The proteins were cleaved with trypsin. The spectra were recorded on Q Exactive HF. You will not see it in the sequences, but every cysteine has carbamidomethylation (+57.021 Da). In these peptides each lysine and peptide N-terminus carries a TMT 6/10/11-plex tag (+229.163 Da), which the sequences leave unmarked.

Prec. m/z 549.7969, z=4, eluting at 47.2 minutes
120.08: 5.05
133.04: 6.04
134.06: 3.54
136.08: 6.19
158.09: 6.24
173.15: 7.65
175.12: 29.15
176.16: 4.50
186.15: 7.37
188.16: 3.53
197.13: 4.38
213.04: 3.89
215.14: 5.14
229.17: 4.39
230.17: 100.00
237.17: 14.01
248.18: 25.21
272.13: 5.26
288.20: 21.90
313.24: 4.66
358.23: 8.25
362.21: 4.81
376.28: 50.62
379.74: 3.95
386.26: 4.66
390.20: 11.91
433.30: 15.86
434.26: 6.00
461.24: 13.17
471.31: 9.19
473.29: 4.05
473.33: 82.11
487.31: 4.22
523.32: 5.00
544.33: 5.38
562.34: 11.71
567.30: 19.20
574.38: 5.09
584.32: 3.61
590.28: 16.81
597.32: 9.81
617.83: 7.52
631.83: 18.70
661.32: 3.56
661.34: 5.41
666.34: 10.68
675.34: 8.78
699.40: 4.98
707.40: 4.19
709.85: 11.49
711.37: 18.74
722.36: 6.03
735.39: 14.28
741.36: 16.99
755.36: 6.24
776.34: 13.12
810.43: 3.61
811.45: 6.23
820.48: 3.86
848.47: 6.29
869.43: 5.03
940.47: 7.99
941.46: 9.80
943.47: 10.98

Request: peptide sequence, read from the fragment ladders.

Since the precursor at m/z 549.7969 has charge 4+, its neutral mass is 2195.158 Da.

y ions, from the C-terminus, starting at water plus a proton (19.018):
y1 376.28: +357.26 = K(+229.16)
y2 473.33: +97.05 = P
y3 574.38: +101.05 = T
From the last y ion up to MH+: 1621.79 = a stretch of undetermined residues

We read the b series from the N-terminus, starting from a proton (1.007):
b1 390.20: +389.19 = C(+57.02) with the terminal +229.16
b2 461.24: +71.04 = A
b3 590.28: +129.04 = E
b4 661.32: +71.04 = A
b5 776.34: +115.02 = D

Between the cleavages of b 776.34 and y 574.38, by the precursor mass: 846.45 = a stretch of undetermined residues

Sequence with mass gaps: CAEAD[846.45]TPK.

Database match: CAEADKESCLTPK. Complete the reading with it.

Gap 846.45 -> K[TMT6plex]ESC[Carbamidomethyl]L (846.447)
Calculated mass 2195.153 Da; observed 2195.158 Da.

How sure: firm
Ion assignments: y1 = 376.28 | y2 = 473.33 | y2(2+) = 237.17 | y3 = 574.38 | b1 = 390.20 | b2 = 461.24 | b3 = 590.28 | b4 = 661.32 | b5 = 776.34 | b6(2+) = 567.30 | b7(2+) = 631.83 | b8(2+) = 675.34 | b9(2+) = 755.36 | b8-H2O(2+) = 666.34 | a1 = 362.21 | internal-ADK = 544.33 | imm. C(cam) = 133.04 | cleaved tag = 230.17